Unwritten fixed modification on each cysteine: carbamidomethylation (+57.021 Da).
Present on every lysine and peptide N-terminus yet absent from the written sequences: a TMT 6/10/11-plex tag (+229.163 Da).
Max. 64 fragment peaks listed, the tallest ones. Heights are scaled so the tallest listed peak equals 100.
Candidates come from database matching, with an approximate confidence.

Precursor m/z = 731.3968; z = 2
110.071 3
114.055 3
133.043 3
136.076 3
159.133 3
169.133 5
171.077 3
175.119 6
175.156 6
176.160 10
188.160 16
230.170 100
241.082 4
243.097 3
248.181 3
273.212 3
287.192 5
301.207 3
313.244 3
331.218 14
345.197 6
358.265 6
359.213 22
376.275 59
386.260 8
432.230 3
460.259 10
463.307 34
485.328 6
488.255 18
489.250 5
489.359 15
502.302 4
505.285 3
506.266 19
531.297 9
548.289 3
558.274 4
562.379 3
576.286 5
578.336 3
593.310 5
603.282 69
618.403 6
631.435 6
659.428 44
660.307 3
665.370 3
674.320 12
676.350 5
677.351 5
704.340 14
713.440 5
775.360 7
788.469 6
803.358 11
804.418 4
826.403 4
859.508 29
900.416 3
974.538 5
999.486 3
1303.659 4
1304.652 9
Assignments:
  230.170 whole tag
  331.218 a1
  358.265 y1-H2O
  359.213 b1
  376.275 y1
  460.259 a2
  463.307 y2
  488.255 b2
  562.379 y3
  603.282 b3
  659.428 y4
  674.320 b4
  788.469 y5
  803.358 b5
  859.508 y6
  900.416 b6
  974.538 y7
  999.486 b7
Suggested sequence: EEN[Deamidated]AEPVSK
Certainty: almost certain, 99%
PTMs: deamidation on N3
Theoretical neutral mass: 1460.7764 Da
Precursor error: +1.8 ppm
Share of listed intensity explained: 64%
Cleavages seen: 8 of 8
Observed mass: 1460.779 Da

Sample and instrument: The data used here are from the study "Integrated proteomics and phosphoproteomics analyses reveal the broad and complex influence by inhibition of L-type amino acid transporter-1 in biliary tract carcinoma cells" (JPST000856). The sample was sourced from Homo sapiens. Conditions of this sample: strain: KKU-100; material: biliary tract cancer cells; extract: whole proteome. Digestion of the proteins employed trypsin. Spectra from Q Exactive.